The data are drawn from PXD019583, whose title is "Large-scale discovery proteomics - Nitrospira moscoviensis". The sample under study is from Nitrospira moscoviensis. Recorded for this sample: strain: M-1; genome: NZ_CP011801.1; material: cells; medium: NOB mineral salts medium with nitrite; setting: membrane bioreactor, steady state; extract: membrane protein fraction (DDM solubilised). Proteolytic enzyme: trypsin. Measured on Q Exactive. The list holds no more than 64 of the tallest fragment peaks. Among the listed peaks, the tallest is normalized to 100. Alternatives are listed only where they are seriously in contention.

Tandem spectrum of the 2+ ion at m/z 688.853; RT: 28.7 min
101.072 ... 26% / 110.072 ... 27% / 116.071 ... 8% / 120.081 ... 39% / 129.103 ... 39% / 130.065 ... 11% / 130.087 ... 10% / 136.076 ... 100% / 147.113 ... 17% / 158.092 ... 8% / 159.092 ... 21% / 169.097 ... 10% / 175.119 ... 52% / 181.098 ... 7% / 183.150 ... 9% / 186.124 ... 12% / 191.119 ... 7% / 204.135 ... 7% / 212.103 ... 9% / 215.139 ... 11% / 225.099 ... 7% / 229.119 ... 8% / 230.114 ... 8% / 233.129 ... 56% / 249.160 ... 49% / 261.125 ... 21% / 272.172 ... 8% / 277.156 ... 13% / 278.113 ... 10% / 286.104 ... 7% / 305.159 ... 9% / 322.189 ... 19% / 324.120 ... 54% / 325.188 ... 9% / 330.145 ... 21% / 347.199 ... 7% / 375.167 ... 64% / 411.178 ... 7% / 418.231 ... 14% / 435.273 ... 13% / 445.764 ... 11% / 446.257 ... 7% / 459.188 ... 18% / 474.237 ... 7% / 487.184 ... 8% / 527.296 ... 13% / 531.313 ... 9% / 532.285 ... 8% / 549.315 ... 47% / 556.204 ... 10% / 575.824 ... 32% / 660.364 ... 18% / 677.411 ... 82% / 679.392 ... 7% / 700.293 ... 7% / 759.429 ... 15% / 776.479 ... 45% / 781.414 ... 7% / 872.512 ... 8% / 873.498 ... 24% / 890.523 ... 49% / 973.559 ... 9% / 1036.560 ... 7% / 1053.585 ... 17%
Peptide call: [-17.0265]-QDPYNVKNIFR (prob. 99%)
Cleavages seen: 9 of 10; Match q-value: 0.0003; Neutral mass: 1375.691 Da
Ions assigned:
101.072  imm. Q
120.081  imm. F
136.076  imm. Y
158.092  y1-NH3
175.119  y1
233.129  internal PY-CO
261.125  internal PY
278.113  internal YN
305.159  y2-NH3
322.189  y2
324.120  b3
375.167  internal PYN
435.273  y3
445.764  y7(2+)
459.188  a4
474.237  internal PYNV
487.184  b4
527.296  y8(2+)
532.285  y4-NH3
549.315  y4
575.824  y9(2+)
677.411  y5
700.293  b6
776.479  y6
873.498  y7-NH3
890.523  y7
1036.560  y8-NH3
1053.585  y8